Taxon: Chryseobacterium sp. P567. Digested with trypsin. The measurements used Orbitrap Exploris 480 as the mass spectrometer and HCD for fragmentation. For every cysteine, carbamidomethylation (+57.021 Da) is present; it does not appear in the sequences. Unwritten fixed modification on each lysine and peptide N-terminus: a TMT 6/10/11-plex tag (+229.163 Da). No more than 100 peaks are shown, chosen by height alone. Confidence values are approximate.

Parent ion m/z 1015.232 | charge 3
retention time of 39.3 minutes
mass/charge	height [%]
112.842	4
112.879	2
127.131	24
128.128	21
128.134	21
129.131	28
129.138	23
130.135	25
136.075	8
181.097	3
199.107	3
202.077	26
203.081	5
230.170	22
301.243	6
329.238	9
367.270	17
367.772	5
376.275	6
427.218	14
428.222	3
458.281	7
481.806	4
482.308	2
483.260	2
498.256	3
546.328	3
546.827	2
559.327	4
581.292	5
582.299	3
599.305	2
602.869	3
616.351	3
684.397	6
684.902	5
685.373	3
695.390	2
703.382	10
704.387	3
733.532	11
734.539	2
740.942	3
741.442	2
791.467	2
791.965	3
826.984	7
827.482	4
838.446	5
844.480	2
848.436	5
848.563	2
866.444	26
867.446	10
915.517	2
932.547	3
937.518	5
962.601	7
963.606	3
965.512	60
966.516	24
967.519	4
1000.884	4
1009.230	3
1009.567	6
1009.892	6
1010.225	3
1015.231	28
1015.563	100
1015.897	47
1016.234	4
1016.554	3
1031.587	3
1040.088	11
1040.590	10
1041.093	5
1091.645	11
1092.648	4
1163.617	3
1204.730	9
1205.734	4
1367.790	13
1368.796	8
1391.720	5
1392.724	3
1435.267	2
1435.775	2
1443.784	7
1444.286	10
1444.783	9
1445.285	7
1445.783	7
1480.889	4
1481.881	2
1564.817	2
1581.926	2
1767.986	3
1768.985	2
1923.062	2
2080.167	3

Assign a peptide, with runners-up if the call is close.
VETGSYVPTLDATIYIENDKK, probability 99%

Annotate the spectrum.
376.28 y1; 733.53 y2; 367.27 y2 2+; 848.56 y3; 962.60 y4; 481.81 y4 2+; 1091.65 y5; 546.33 y5 2+; 1204.73 y6; 602.87 y6 2+; 1367.79 y7; 684.40 y7 2+; 1480.89 y8; 740.94 y8 2+; 1581.93 y9; 791.47 y9 2+; 826.98 y10 2+; 1767.99 y11; 1040.09 y14 2+; 329.24 b1; 458.28 b2; 559.33 b3; 616.35 b4; 703.38 b5; 866.44 b6; 965.51 b7; 1163.62 b9; 1391.72 b11; 1031.59 y14-NH3 2+; 685.37 b5-H2O; 848.44 b6-H2O; 301.24 a1; 838.45 a6; 937.52 a7; 1009.23 parent-H2O 3+; 1009.57 parent-NH3 3+; 1015.23 parent 3+; 181.10 internal-PT-H2O; 199.11 internal-PT; 427.22 internal-PTLD; 498.26 internal-PTLDA; 599.31 internal-PTLDAT; 136.08 imm Y; 230.17 cleaved tag; 127.13 reporter ion; 128.13 reporter ion; 128.13 reporter ion; 129.13 reporter ion; 129.14 reporter ion; 130.14 reporter ion; 367.77 y2 2+ iso1; 428.22 internal-PTLD iso1; 482.31 y4 2+ iso1; 546.83 y5 2+ iso1; 684.90 y7 2+ iso1; 704.39 b5 iso1; 734.54 y2 iso1; 741.44 y8 2+ iso1; 791.97 y9 2+ iso1; 827.48 y10 2+ iso1; 867.45 b6 iso1; 963.61 y4 iso1; 966.52 b7 iso1; 967.52 b7 iso2; 1015.56 parent 3+ iso1; 1015.90 parent 3+ iso2; 1016.23 parent 3+ iso3; 1040.59 y14 2+ iso1; 1041.09 y14 2+ iso2; 1092.65 y5 iso1; 1205.73 y6 iso1; 1368.80 y7 iso1; 1392.72 b11 iso1; 1481.88 y8 iso1; 1768.99 y11 iso1

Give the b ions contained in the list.
b1, b2, b3, b4, b5, b6, b7, b9 and b11.